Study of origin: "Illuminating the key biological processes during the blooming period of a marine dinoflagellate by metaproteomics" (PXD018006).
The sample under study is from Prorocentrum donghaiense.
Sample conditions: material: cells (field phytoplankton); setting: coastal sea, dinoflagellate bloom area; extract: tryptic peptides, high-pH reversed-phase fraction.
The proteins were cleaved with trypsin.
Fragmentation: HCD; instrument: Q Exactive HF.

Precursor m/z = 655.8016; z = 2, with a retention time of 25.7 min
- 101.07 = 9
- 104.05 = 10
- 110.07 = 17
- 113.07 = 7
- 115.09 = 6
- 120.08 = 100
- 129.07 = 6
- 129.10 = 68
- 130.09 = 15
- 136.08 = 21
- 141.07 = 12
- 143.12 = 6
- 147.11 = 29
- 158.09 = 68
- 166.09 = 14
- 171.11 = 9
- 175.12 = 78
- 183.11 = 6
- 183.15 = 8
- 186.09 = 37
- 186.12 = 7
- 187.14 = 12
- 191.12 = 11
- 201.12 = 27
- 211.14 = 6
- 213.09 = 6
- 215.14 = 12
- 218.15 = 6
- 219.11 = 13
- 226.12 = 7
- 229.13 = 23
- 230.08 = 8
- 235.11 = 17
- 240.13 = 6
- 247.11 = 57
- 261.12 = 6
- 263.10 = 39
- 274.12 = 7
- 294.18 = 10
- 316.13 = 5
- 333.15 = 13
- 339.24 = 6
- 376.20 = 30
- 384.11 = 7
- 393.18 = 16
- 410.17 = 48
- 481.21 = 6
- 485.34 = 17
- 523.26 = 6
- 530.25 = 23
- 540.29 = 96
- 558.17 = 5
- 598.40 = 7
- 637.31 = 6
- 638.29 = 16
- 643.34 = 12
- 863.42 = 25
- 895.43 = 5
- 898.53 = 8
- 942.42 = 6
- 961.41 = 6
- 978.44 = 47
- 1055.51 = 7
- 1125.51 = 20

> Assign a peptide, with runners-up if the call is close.
* NAFDGYIHSMR: 0.99

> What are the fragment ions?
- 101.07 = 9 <none>
- 104.05 = 10 <immonium M>
- 110.07 = 17 <immonium H>
- 113.07 = 7 <none>
- 115.09 = 6 <none>
- 120.08 = 100 <immonium F>
- 129.07 = 6 <none>
- 129.10 = 68 <none>
- 130.09 = 15 <none>
- 136.08 = 21 <immonium Y>
- 141.07 = 12 <none>
- 143.12 = 6 <none>
- 147.11 = 29 <none>
- 158.09 = 68 <a2>
- 166.09 = 14 <none>
- 171.11 = 9 <none>
- 175.12 = 78 <y1>
- 183.11 = 6 <none>
- 183.15 = 8 <none>
- 186.09 = 37 <b2>
- 186.12 = 7 <none>
- 187.14 = 12 <none>
- 191.12 = 11 <internal AF-CO>
- 201.12 = 27 <none>
- 211.14 = 6 <none>
- 213.09 = 6 <none>
- 215.14 = 12 <none>
- 218.15 = 6 <none>
- 219.11 = 13 <internal AF>
- 226.12 = 7 <none>
- 229.13 = 23 <none>
- 230.08 = 8 <none>
- 235.11 = 17 <internal FD-CO>
- 240.13 = 6 <none>
- 247.11 = 57 <none>
- 261.12 = 6 <none>
- 263.10 = 39 <internal FD>
- 274.12 = 7 <none>
- 294.18 = 10 <none>
- 316.13 = 5 <b3-NH3>
- 333.15 = 13 <b3>
- 339.24 = 6 <none>
- 376.20 = 30 <none>
- 384.11 = 7 <none>
- 393.18 = 16 <none>
- 410.17 = 48 <none>
- 481.21 = 6 <y8-NH3^2>
- 485.34 = 17 <none>
- 523.26 = 6 <none>
- 530.25 = 23 <y4>
- 540.29 = 96 <none>
- 558.17 = 5 <none>
- 598.40 = 7 <none>
- 637.31 = 6 <none>
- 638.29 = 16 <none>
- 643.34 = 12 <y5>
- 863.42 = 25 <y7>
- 895.43 = 5 <none>
- 898.53 = 8 <none>
- 942.42 = 6 <none>
- 961.41 = 6 <y8-NH3>
- 978.44 = 47 <y8>
- 1055.51 = 7 <none>
- 1125.51 = 20 <y9>